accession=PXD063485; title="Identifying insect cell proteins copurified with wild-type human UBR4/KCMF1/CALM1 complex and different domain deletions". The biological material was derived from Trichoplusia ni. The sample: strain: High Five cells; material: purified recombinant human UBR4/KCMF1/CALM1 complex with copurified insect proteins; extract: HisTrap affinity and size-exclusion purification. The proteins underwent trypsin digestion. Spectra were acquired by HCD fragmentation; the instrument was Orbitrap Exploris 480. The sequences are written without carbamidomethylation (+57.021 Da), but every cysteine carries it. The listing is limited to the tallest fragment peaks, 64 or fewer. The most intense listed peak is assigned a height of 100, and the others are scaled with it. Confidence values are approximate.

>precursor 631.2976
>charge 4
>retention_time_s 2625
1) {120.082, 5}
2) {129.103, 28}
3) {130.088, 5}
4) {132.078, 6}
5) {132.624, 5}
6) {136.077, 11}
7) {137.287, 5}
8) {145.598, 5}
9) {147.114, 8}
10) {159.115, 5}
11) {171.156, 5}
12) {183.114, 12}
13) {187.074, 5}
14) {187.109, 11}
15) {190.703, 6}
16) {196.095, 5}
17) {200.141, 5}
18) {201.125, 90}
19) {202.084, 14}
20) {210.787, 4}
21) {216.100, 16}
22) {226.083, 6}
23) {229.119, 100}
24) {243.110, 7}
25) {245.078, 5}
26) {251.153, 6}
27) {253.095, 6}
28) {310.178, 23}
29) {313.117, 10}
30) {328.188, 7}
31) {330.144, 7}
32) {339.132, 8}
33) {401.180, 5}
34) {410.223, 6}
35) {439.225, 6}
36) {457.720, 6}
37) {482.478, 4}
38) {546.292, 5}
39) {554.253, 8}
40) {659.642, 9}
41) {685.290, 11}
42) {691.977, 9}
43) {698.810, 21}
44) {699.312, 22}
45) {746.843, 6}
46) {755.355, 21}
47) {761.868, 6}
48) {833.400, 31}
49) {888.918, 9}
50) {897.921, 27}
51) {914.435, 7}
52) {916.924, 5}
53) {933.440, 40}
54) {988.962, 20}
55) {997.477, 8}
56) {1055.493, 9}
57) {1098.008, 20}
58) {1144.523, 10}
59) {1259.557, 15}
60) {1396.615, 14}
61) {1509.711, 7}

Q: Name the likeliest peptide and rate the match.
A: VEVSNQAEGVLHDTETKMDEYK 99%

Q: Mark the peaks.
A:
mz,ion
147.114,y1 +K
310.178,y2 +Y
439.225,y3 +E
554.253,y4 +D
685.290,y5 +M
457.720,y7(2+) +TK
1144.523,y9 +TE
1259.557,y10 +D
1396.615,y11 +H
698.810,y11(2+)
1509.711,y12 +L
755.355,y12(2+)
833.400,y14(2+) +GV
897.921,y15(2+) +E
933.440,y16(2+) +A
997.477,y17(2+) +Q
1098.008,y19(2+) +SN
229.119,b2 +VE
328.188,b3 +V
914.435,b9
129.103,y1-18
130.088,y1-17
746.843,y12-17(2+)
888.918,y15-18(2+)
988.962,y17-17(2+)
201.125,a2
159.115,VS-28 internal
187.074,EG internal
187.109,VS internal
202.084,SN internal
243.110,NQ internal
245.078,DE internal
251.153,LH internal
253.095,HD internal
330.144,SNQ internal
401.180,SNQA internal
136.077,imm(Y)
699.312,y11(2+) isotope

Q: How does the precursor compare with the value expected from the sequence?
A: Taking 631.2983 as the calculated m/z, the error equals -1.2 ppm.

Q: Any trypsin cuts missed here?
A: It contains 1, located after K17.